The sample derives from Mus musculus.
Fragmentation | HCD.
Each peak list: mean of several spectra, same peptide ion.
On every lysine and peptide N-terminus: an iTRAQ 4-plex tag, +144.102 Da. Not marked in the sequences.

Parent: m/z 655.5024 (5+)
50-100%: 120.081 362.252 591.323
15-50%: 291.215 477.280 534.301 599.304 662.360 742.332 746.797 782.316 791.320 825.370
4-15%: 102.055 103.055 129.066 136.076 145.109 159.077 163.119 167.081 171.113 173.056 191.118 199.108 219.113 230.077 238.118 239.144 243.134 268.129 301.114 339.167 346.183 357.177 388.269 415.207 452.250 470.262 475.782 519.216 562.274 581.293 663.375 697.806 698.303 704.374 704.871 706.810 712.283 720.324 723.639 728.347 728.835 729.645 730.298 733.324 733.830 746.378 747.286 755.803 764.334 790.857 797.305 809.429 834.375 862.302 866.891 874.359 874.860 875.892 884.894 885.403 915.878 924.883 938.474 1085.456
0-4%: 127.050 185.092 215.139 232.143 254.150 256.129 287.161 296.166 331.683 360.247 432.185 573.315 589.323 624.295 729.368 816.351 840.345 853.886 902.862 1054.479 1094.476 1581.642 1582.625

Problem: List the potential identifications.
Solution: SNS[Phospho]FSDEREFSAPSTPTGTLEFAGGDAK
Confidence in the match: 95%
Also possible: none

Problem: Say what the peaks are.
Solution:
102.055 imm(E)
120.081 imm(F)
129.066 int. AG
145.109 whole tag
159.077 int. SA
167.081 int. PS-H2O
171.113 int. TP-CO
173.056 int. GD
185.092 int. PS
191.118 int. FA-CO
199.108 int. TP
215.139 int. TL
219.113 int. FA
230.077 int. GGD
232.143 b1+
238.118 int. SAP-H2O
239.144 y3++
243.134 int. LE
256.129 int. SAP
287.161 y5-H2O++
291.215 y1+
296.166 y5++
301.114 int. AGGD
331.683 y6++
346.183 b2+
357.177 int. APST
362.252 y2+
415.207 b3-H3PO4+
470.262 int. PTGTL
477.280 y3+
534.301 y4+
562.274 b4-H3PO4+
573.315 y5-H2O+
591.323 y5+
599.304 int. PTGTLE
662.360 y6+
663.375 y6+ M+1
704.374 y13++
704.871 y13++ M+1
706.810 b11-H3PO4++
712.283 b10++
742.332 b12-H3PO4++
746.378 y14-NH3++
746.797 b11-H2O++
747.286 b5+
755.803 b11++
764.334 b6-H3PO4+
782.316 b12-H2O++
790.857 b13-H3PO4++
791.320 b12++
809.429 y7+
834.375 b14-H3PO4++
862.302 b6+
874.359 b14-H2O++
874.860 b14-NH3++
884.894 b15-H3PO4++
885.403 b15-H3PO4++ M+1
924.883 b15-H2O++
938.474 y8+
1581.642 b12+
1582.625 b12+ M+1

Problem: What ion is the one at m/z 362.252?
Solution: You are looking at y2+ at m/z 362.252, which corresponds to the last 2 residues (AK), charge 1+.

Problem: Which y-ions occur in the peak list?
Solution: y1, y2, y3, y4, y5, y6, y7, y8 and y13.